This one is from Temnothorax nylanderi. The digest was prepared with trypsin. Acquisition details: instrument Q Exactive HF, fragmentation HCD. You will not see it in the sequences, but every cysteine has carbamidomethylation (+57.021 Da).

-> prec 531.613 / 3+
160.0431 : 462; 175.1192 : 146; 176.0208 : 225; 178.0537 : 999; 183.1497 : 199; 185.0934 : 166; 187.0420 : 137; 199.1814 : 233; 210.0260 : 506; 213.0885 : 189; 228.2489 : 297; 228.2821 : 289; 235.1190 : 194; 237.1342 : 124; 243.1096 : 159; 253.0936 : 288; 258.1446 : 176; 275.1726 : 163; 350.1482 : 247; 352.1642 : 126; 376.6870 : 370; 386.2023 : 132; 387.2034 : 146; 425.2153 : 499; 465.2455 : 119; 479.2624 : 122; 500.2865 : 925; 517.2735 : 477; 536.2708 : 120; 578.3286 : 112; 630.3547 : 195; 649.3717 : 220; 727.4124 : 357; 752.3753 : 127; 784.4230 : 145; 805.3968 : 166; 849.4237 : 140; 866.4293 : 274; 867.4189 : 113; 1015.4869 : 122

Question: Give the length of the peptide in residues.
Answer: It has 14 residues.

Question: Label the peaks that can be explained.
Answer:
275.17: y2
517.27: y4
630.35: y5
727.41: y6
784.42: y7
1015.49: y9
479.26: b4
578.33: b5
649.37: b6
866.43: b8
258.14: y2-NH3
386.20: y3-NH3
199.18: a2
352.16: internal-DHV
465.25: internal-LDHV

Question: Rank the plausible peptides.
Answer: LLDHVACGPINQQK
P(correct): 0.99